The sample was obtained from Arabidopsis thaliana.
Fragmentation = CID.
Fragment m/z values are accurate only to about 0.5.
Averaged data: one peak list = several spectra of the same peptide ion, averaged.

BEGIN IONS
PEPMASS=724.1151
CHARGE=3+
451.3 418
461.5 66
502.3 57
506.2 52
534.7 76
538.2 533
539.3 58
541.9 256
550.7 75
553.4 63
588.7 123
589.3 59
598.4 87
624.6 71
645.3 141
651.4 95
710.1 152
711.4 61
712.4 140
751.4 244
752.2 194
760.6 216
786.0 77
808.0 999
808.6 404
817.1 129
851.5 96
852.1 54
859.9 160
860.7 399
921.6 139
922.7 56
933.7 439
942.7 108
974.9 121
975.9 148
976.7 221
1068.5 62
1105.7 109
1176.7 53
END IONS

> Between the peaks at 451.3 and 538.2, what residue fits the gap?
Observed 86.9, residue mass 87.0, matched to serine (S).

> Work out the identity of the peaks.
451.3 y1, 538.2 y2, 651.4 y3, 942.7 b6, 1105.7 b7, 553.4 b7^2, 1176.7 b8, 588.7 b8^2, 710.1 b10^2, 760.6 b11^2, 817.1 b12^2, 860.7 b13^2, 751.4 b11-H2O^2, 808.0 b12-H2O^2, 851.5 b13-H2O^2, 645.3 b3 or b9^2, 539.3 y2 iso1

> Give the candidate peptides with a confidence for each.
(itraq8)-VQILALYALETLSK(itraq8)
Assignment confidence: 99%

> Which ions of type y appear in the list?
y1, y2 and y3.

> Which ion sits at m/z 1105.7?
m/z 1105.7 is b7: the first 7 residues (VQILALY), charge 1+.